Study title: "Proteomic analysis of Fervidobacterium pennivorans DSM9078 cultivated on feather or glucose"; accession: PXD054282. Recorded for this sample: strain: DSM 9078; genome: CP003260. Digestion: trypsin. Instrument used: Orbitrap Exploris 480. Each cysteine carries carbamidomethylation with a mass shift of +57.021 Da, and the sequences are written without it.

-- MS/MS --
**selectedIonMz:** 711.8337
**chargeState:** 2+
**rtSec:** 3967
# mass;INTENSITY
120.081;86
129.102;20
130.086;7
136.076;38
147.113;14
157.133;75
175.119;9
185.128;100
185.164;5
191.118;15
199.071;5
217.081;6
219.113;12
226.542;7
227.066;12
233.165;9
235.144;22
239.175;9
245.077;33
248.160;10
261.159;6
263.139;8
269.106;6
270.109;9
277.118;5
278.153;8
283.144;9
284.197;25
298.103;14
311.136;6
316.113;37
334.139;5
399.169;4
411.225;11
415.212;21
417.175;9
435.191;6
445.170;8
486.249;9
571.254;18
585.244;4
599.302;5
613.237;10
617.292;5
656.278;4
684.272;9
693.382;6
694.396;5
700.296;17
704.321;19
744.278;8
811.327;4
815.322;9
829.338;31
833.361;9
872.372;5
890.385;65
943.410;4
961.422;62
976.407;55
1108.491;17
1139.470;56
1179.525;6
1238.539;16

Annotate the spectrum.
147.113 y1, 248.160 y2, 411.225 y3, 571.254 y4, 700.296 y5, 829.338 y6, 976.407 y7, 1139.470 y8, 1238.539 y9, 185.128 b2, 284.197 b3, 129.102 y1-H2O, 130.086 y1-NH3, 811.327 y6-H2O, 157.133 a2, 235.144 int. VY-CO, 263.139 int. VY, 277.118 int. FE, 283.144 int. YF-CO, 311.136 int. YF, 120.081 imm F, 136.076 imm Y

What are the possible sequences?
ALVYFEECYTK
ID confidence: 99%

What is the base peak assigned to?
What appears at m/z 185.128 is b2, namely the first 2 residues (AL), charge 1+.